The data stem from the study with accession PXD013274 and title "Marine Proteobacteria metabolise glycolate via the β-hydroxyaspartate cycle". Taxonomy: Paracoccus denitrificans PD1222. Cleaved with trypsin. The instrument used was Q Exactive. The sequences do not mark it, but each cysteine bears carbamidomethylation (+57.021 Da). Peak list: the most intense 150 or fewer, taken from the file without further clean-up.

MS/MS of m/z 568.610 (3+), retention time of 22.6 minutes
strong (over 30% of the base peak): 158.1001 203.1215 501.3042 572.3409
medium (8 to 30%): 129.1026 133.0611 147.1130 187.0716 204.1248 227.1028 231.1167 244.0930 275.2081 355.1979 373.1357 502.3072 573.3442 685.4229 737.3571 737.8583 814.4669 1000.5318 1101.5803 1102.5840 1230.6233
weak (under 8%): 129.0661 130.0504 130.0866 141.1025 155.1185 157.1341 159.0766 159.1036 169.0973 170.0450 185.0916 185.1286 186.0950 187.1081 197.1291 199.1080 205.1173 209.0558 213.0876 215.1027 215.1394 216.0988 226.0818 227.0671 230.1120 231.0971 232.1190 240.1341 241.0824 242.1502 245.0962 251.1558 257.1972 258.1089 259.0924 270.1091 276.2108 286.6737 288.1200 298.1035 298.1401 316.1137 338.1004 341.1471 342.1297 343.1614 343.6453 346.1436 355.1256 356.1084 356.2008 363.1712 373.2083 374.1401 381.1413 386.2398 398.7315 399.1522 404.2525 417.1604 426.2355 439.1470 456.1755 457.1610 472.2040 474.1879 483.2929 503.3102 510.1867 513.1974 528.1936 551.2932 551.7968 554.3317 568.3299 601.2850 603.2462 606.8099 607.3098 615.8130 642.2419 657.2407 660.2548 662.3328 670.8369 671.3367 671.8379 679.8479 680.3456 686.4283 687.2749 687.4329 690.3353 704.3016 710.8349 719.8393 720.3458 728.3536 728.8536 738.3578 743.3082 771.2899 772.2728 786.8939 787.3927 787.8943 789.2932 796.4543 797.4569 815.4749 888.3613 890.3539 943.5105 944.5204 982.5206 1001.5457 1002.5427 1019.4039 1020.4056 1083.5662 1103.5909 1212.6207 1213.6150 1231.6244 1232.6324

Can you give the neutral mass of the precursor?
Computed: 1702.808 Da. Method: (m/z − 1.00728) × 3.

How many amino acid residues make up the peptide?
Length: 15 residues.

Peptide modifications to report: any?
None.

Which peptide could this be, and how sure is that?
MVDQETGEEIAPEKK, probability 99%

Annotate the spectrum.
203.1215 a2; 501.3042 y4; 572.3409 y5; 244.0930 internal DQ; 275.2081 y2; 231.1167 b2; 129.1026 y1-H2O; 355.1979 internal PEK; 1101.5803 y10; 1000.5318 y9; 737.3571 y13^2; 685.4229 y6; 502.3072 y4 iso1; 373.1357 internal DQE; 227.1028 internal PE; 814.4669 y7; 1230.6233 y11; 573.3442 y5 iso1; 737.8583 y13^2 iso1; 147.1130 y1; 187.0716 internal GE; 1102.5840 y10 iso1; 204.1248 a2 iso1; 671.3367 y12-NH3^2; 1231.6244 y11 iso1; 426.2355 internal APEK; 346.1436 b3; 686.4283 y6 iso1; 815.4749 y7 iso1; 943.5105 y8; 551.2932 y10^2; 671.8379 y12-NH3^2 iso1; 316.1137 internal GEE; 670.8369 y12-H2O^2; 786.8939 y14^2; 417.1604 internal ETGE; 1019.4039 b9; 258.1089 internal QE; 257.1972 y2-H2O; 288.1200 internal ETG; 787.3927 y14^2 iso1; 728.8536 y13-H2O^2 iso1; 796.4543 y7-H2O; 890.3539 b8; 298.1401 internal APE; 738.3578 y13^2 iso2; 398.7315 y7-H2O^2; 159.0766 internal TG; 603.2462 b5; 251.1558 y4^2; 483.2929 y4-H2O; 241.0824 internal EE-H2O; 130.0866 y1-NH3; 404.2525 y3; 728.3536 y13-H2O^2; 343.1614 internal VDQ; 679.8479 y12^2; 1212.6207 y11-H2O; 554.3317 y5-H2O; 231.0971 internal ET; 245.0962 internal DQ iso1; 259.0924 internal EE; 215.1027 internal VD; 169.0973 internal AP; 286.6737 y5^2; 276.2108 y2 iso1; 606.8099 y11-H2O^2; 213.0876 internal ET-H2O; 607.3098 y11-H2O^2 iso1; 356.2008 internal PEK iso1; 472.2040 internal VDQE; 298.1035 internal GEE-H2O; 386.2398 y3-H2O; 551.7968 y10^2 iso1; 199.1080 internal PE-CO; 680.3456 y12^2 iso1; 216.0988 internal DQ-CO; 615.8130 y11^2; 787.8943 y14^2 iso2; 503.3102 y4 iso2; 1232.6324 y11 iso2; 141.1025 internal AP-CO; 1020.4056 b9 iso1; 944.5204 y8 iso1; 157.1341 internal IA-CO; 187.1081 internal VD-CO; 185.1286 internal IA; 355.1256 internal DQE-H2O; 1103.5909 y10 iso2; 270.1091 internal ETG-H2O; 374.1401 internal DQE iso1; 797.4569 y7-H2O iso1; 1083.5662 y10-H2O; 230.1120 internal QE-CO; 232.1190 b2 iso1; 242.1502 y4-H2O^2; 743.3082 b7-H2O; 687.4329 y6 iso2; 1213.6150 y11-H2O iso1; 982.5206 y9-H2O